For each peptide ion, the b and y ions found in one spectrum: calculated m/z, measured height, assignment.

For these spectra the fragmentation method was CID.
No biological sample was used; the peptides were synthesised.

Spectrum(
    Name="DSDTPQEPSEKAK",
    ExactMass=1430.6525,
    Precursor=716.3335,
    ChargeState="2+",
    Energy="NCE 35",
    mzs=[203.066, 218.150, 318.093, 330.190, 346.245, 419.141, 458.740, 475.287, 507.267, 516.194, 557.791, 562.320, 607.762, 615.304, 643.281, 644.252, 659.372, 773.295, 788.415, 870.348, 916.473, 957.380, 1013.526, 1086.422, 1114.574, 1214.517, 1229.601, 1285.554],
    intensities=[3, 18, 24, 2, 38, 146, 10, 10, 487, 5, 793, 17, 5, 100, 8, 20, 999, 95, 132, 3, 38, 5, 666, 22, 24, 11, 8, 46],
    assignment=["b2", "y2", "b3", "y6 2+", "y3", "b4", "y8 2+", "y4", "y9 2+", "b5", "y10 2+", "y5", "b11 2+", "y11 2+", "b12 2+", "b6", "y6", "b7", "y7", "b8", "y8", "b9", "y9", "b10", "y10", "b11", "y11", "b12"]
)

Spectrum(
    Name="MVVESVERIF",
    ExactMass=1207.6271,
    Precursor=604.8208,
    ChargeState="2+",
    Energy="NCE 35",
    mzs=[231.116, 279.170, 330.185, 332.195, 435.271, 440.232, 459.227, 465.739, 489.766, 522.281, 539.301, 546.259, 564.314, 645.328, 663.382, 750.414, 774.370, 879.457, 930.471, 978.525, 1043.555, 1077.594],
    intensities=[125, 147, 57, 2, 81, 111, 96, 999, 77, 891, 21, 67, 209, 46, 63, 178, 41, 143, 434, 193, 336, 9],
    assignment=["b2", "y2", "b3", "y5 2+", "y3", "y7 2+", "b4", "b8 2+", "y8 2+", "b9 2+", "y9 2+", "b5", "y4", "b6", "y5", "y6", "b7", "y7", "b8", "y8", "b9", "y9"]
)

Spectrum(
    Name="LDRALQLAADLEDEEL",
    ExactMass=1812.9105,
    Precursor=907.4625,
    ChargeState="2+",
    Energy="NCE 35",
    mzs=[261.145, 385.219, 390.187, 441.264, 456.257, 505.214, 534.296, 569.341, 634.257, 655.359, 697.399, 712.873, 747.341, 777.394, 793.407, 810.483, 841.915, 850.921, 862.368, 881.520, 933.405, 952.557, 1004.442, 1067.584, 1117.526, 1180.668, 1245.584, 1309.711, 1358.669, 1424.738, 1429.706, 1553.781, 1585.807, 1682.823, 1700.834],
    intensities=[20, 40, 26, 16, 55, 84, 45, 222, 142, 92, 467, 103, 246, 367, 75, 685, 999, 202, 311, 813, 238, 819, 289, 421, 360, 509, 163, 417, 32, 133, 13, 162, 9, 2, 2],
    assignment=["y2", "b3", "y3", "b8 2+", "b4", "y4", "b10 2+", "b5", "y5", "b12 2+", "b6", "b13 2+", "y6", "b14 2+", "y14 2+", "b7", "b15 2+", "y15 2+", "y7", "b8", "y8", "b9", "y9", "b10", "y10", "b11", "y11", "b12", "y12", "b13", "y13", "b14", "y14", "b15", "y15"]
)

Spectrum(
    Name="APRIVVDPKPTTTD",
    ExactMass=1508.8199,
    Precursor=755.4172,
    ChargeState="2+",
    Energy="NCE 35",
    mzs=[235.092, 325.198, 336.140, 376.227, 380.198, 437.188, 438.282, 487.245, 488.801, 534.241, 537.327, 537.351, 587.851, 593.322, 636.419, 638.375, 662.336, 671.372, 688.898, 719.899, 751.446, 759.388, 848.499, 874.415, 973.484, 976.594, 1072.552, 1073.647, 1174.694, 1185.636, 1275.742, 1341.737],
    intensities=[7, 57, 39, 3, 2, 20, 51, 2, 1, 999, 95, 95, 19, 10, 298, 110, 73, 51, 103, 12, 106, 112, 11, 17, 7, 254, 5, 4, 2, 22, 1, 1],
    assignment=["y2", "b3", "y3", "b7 2+", "y7 2+", "y4", "b4", "y9 2+", "b9 2+", "y5", "b10 2+", "b5", "b11 2+", "y11 2+", "b6", "b12 2+", "y6", "y12 2+", "b13 2+", "y13 2+", "b7", "y7", "b8", "y8", "y9", "b9", "y10", "b10", "b11", "y11", "b12", "y12"]
)

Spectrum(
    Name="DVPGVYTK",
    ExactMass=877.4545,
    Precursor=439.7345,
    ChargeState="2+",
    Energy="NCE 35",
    mzs=[147.113, 215.103, 248.160, 284.160, 312.155, 332.687, 369.177, 382.221, 411.224, 468.245, 510.292, 567.314, 631.309, 664.366, 732.356],
    intensities=[1, 242, 1, 1, 8, 999, 1, 1, 15, 10, 2, 15, 2, 837, 3],
    assignment=["y1", "b2", "y2", "y5 2+", "b3", "y6 2+", "b4", "y7 2+", "y3", "b5", "y4", "y5", "b6", "y6", "b7"]
)

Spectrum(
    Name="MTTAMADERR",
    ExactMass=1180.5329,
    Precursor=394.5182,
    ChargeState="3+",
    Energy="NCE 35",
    mzs=[166.114, 175.119, 230.635, 233.095, 288.148, 323.667, 331.220, 334.143, 389.187, 405.180, 424.706, 460.263, 475.230, 504.218, 525.753, 536.221, 575.290, 607.258, 646.327, 722.285, 777.367, 851.327],
    intensities=[33, 36, 548, 227, 8, 21, 30, 6, 8, 7, 171, 24, 7, 11, 999, 10, 10, 3, 2, 45, 1, 3],
    assignment=["y2 2+", "y1", "y3 2+", "b2", "y4 2+", "y5 2+", "y2", "b3", "y6 2+", "b4", "y7 2+", "y3", "y8 2+", "b9 2+", "y9 2+", "b5", "y4", "b6", "y5", "b7", "y6", "b8"]
)

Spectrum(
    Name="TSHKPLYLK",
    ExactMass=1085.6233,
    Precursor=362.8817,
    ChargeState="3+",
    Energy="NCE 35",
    mzs=[147.113, 189.087, 212.134, 227.624, 260.197, 276.150, 317.202, 326.146, 332.692, 381.250, 414.224, 423.260, 449.779, 454.241, 470.766, 493.295, 536.344, 551.294, 633.397, 664.378, 761.492, 827.441],
    intensities=[42, 99, 5, 19, 23, 14, 282, 79, 116, 86, 49, 117, 999, 57, 209, 318, 34, 2, 121, 7, 20, 9],
    assignment=["y1", "b2", "y3 2+", "b4 2+", "y2", "b5 2+", "y5 2+", "b3", "b6 2+", "y6 2+", "b7 2+", "y3", "y7 2+", "b4", "b8 2+", "y8 2+", "y4", "b5", "y5", "b6", "y6", "b7"]
)

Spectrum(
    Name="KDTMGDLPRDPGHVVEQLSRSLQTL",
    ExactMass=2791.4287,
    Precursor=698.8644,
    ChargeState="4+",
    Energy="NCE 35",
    mzs=[233.150, 244.129, 267.123, 338.839, 345.177, 359.216, 361.208, 377.182, 381.179, 402.732, 428.540, 459.274, 474.226, 474.292, 476.217, 503.951, 507.249, 507.755, 523.304, 533.239, 540.272, 555.309, 561.324, 565.269, 583.286, 587.825, 637.359, 642.306, 645.685, 648.266, 663.667, 686.893, 692.677, 710.836, 717.425, 744.711, 755.423, 760.370, 761.350, 773.722, 783.934, 804.457, 809.904, 816.760, 832.460, 850.443, 854.103, 858.403, 874.425, 887.785, 888.785, 889.973, 917.541, 994.997, 1014.504, 1016.550, 1038.513, 1045.600, 1129.531, 1130.606, 1159.117, 1174.643, 1216.621, 1224.637, 1226.583, 1273.711, 1280.651, 1283.605, 1331.174, 1420.664],
    intensities=[55, 7, 4, 5, 9, 3, 28, 3, 8, 8, 6, 21, 100, 100, 9, 12, 129, 129, 12, 13, 110, 15, 23, 175, 207, 32, 100, 128, 34, 130, 326, 108, 15, 98, 95, 74, 27, 81, 50, 75, 34, 190, 34, 26, 152, 49, 999, 13, 97, 204, 265, 126, 109, 8, 5, 2, 17, 60, 22, 16, 6, 45, 20, 5, 2, 23, 1, 2, 1, 2],
    assignment=["y2", "b2", "b5 2+", "b9 3+", "b3", "y6 2+", "y3", "b10 3+", "b7 2+", "y7 2+", "b12 3+", "y8 2+", "b13 3+", "y4", "b4", "y13 3+", "b14 3+", "b9 2+", "y9 2+", "b5", "b15 3+", "y15 3+", "y5", "b10 2+", "b16 3+", "y10 2+", "y11 2+", "b12 2+", "y17 3+", "b6", "b18 3+", "y12 2+", "b19 3+", "b13 2+", "y6", "b20 3+", "y13 2+", "b14 2+", "b7", "b21 3+", "y14 2+", "y7", "b15 2+", "y22 3+", "y15 2+", "y23 3+", "b23 3+", "b8", "b16 2+", "b24 3+", "y24 3+", "y16 2+", "y8", "b18 2+", "b9", "y18 2+", "b19 2+", "y9", "b10", "y20 2+", "y21 2+", "y10", "b22 2+", "y22 2+", "b11", "y11", "b23 2+", "b12", "b24 2+", "b13"]
)

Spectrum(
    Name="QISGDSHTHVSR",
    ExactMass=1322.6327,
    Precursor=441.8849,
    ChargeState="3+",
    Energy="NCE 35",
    mzs=[175.119, 181.113, 242.150, 249.643, 262.151, 300.167, 329.182, 363.164, 368.696, 386.203, 412.212, 469.726, 482.218, 498.236, 498.278, 501.230, 531.752, 541.752, 575.268, 598.294, 599.326, 725.321, 736.385, 823.417, 826.369],
    intensities=[9, 1, 44, 20, 23, 61, 7, 5, 45, 2, 879, 93, 6, 346, 346, 30, 3, 999, 5, 8, 53, 1, 2, 1, 1],
    assignment=["y1", "y3 2+", "b2", "y4 2+", "y2", "y5 2+", "b3", "b7 2+", "y6 2+", "b4", "y7 2+", "y8 2+", "b9 2+", "y9 2+", "y4", "b5", "b10 2+", "y10 2+", "b11 2+", "y11 2+", "y5", "b7", "y6", "y7", "b8"]
)

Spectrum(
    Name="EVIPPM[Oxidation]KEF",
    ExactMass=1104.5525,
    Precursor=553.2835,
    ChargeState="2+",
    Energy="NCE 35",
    mzs=[166.086, 229.118, 295.129, 334.160, 342.202, 382.686, 406.223, 423.224, 439.228, 439.255, 470.744, 488.762, 536.308, 570.259, 667.312, 683.343, 764.365, 811.438, 877.449, 940.481, 976.517],
    intensities=[33, 203, 9, 3, 231, 746, 4, 29, 129, 129, 94, 2, 3, 3, 40, 12, 999, 18, 61, 118, 3],
    assignment=["y1", "b2", "y2", "y5 2+", "b3", "y6 2+", "b7 2+", "y3", "y7 2+", "b4", "b8 2+", "y8 2+", "b5", "y4", "y5", "b6", "y6", "b7", "y7", "b8", "y8"]
)

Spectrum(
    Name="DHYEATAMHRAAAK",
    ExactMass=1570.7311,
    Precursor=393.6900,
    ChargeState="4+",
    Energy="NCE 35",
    mzs=[127.050, 145.097, 147.113, 218.150, 218.466, 253.093, 258.666, 262.146, 273.103, 285.825, 289.187, 308.622, 319.508, 327.196, 343.187, 352.812, 359.146, 386.201, 392.716, 394.664, 404.845, 416.156, 428.235, 428.524, 440.556, 452.203, 460.184, 475.882, 478.758, 486.242, 514.277, 516.325, 528.714, 545.199, 578.798, 616.236, 642.283, 653.384, 660.330, 677.802, 713.320, 717.284, 784.425, 788.321, 855.462, 919.361, 956.509],
    intensities=[11, 12, 164, 66, 66, 162, 74, 70, 15, 210, 48, 74, 195, 321, 195, 154, 282, 626, 4, 11, 111, 94, 999, 999, 236, 309, 345, 448, 590, 315, 182, 79, 92, 248, 13, 190, 33, 26, 15, 6, 9, 34, 2, 23, 2, 2, 1],
    assignment=["b2 2+", "y3 2+", "y1", "y2", "y6 3+", "b2", "y5 2+", "y7 3+", "b4 2+", "y8 3+", "y3", "b5 2+", "y9 3+", "y6 2+", "y10 3+", "b9 3+", "b6 2+", "y11 3+", "y7 2+", "b7 2+", "b10 3+", "b3", "y8 2+", "b11 3+", "y12 3+", "b12 3+", "b8 2+", "b13 3+", "y9 2+", "y13 3+", "y10 2+", "y5", "b9 2+", "b4", "y11 2+", "b5", "b11 2+", "y6", "y12 2+", "b12 2+", "b13 2+", "b6", "y7", "b7", "y8", "b8", "y9"]
)

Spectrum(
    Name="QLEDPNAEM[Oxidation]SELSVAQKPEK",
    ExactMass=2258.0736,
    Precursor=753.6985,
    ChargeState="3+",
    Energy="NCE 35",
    mzs=[242.150, 251.155, 276.155, 315.184, 350.703, 371.193, 373.208, 400.237, 443.753, 486.219, 500.295, 501.303, 564.817, 583.272, 608.333, 629.362, 681.850, 697.315, 700.399, 746.372, 768.352, 781.890, 799.467, 838.912, 886.499, 887.438, 897.395, 992.470, 999.583, 1009.473, 1044.430, 1056.991, 1066.015, 1128.626, 1131.462, 1215.658, 1260.505, 1362.693, 1373.589, 1562.773, 1758.785],
    intensities=[6, 1, 2, 1, 4, 10, 21, 4, 12, 8, 7, 20, 5, 2, 17, 13, 19, 3, 39, 21, 2, 62, 15, 34, 34, 999, 1, 4, 13, 210, 1, 5, 5, 3, 1, 3, 1, 1, 1, 1, 1],
    assignment=["b2", "y4 2+", "y2", "y5 2+", "y6 2+", "b3", "y3", "y7 2+", "y8 2+", "b4", "y9 2+", "y4", "y10 2+", "b5", "y11 2+", "y5", "y12 2+", "b6", "y6", "y13 2+", "b7", "y14 2+", "y7", "y15 2+", "y8", "y16 2+", "b8", "b18 2+", "y9", "y18 2+", "b9", "b19 2+", "y19 2+", "y10", "b10", "y11", "b11", "y12", "b12", "y14", "b16"]
)